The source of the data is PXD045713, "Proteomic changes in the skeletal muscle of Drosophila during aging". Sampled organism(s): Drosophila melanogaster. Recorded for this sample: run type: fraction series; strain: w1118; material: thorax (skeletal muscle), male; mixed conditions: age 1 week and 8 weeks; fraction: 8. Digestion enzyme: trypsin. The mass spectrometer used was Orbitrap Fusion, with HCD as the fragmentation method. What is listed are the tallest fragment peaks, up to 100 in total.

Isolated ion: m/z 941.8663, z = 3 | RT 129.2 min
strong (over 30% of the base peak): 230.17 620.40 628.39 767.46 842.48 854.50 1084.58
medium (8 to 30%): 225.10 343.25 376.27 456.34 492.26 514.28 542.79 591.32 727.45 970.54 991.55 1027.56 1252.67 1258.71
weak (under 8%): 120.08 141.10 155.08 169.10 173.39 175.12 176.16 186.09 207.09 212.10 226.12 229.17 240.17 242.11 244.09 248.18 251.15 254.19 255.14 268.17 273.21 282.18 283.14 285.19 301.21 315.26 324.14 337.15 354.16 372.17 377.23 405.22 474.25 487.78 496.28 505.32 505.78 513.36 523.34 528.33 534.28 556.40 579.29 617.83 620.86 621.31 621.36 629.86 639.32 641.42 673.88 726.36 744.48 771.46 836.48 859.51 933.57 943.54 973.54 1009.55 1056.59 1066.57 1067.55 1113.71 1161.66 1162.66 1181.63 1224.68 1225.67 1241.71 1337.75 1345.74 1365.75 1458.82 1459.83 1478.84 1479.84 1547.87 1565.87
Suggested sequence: (tmt)-LLGDVDQGGPAILSPGIHSFPFK(tmt)
Reliability: 0.99
Modifications: a TMT 6/10/11-plex tag on the N-terminus and a TMT 6/10/11-plex tag on K23 | Chemical formula: C126[13C]8H209N29[15N]2O35 | Calculated mass: 2822.5736 Da | Precursor mass error: +1.2 ppm | Explained intensity: 85% | Bonds covered: 21 of 22 | Protein: RE65532p (Vdup1, Q8SYE1) | Taxon: Drosophila melanogaster | Stretches of unproven order: G16-I17
Peak assignments:
  620.40 y3
  1084.58 b9
  628.39 b4
  230.17 tag ion
  842.48 b6
  854.50 y5
  767.46 y4
  376.27 y1
  343.25 b1
  1252.67 b11
  727.45 b5
  970.54 b7
  991.55 y6
  1258.71 y9
  1027.56 b8
  456.34 b2
  492.26 int PGIHS
  225.10 int HS
  1365.75 b12
  155.08 int GP
  1345.74 y10
  169.10 int PA
  496.28 y6^2
  315.26 a1
  405.22 int PGIH
  523.34 y2
  629.86 y9^2
  1225.67 a11 M+1
  1067.55 b9-NH3
  1479.84 b13 M+1
  1224.68 a11
  282.18 int PAI
  120.08 imm(F)
  1066.57 b9-H2O
  242.11 int SPG
  226.12 int GPA
  283.14 int GGPA
  141.10 int PA-CO
  1478.84 b13
  1162.66 y8 M+1
  1161.66 y8
  513.36 b3
  1181.63 b10
  212.10 int GGP
  1337.75 a12
  354.16 int HSF-H2O
  268.17 int PGI
  639.32 int PGIHSF
  1009.55 b8-H2O
  1056.59 a9
  244.09 int DQ
  1565.87 b14
  251.15 int IH
  1458.82 y11
  1547.87 b14-H2O
  836.48 y5-H2O
  372.17 int HSF
  207.09 int HS-H2O
  186.09 int QG
  621.36 y9-H2O^2 M+1
  973.54 y6-H2O
  620.86 y9-H2O^2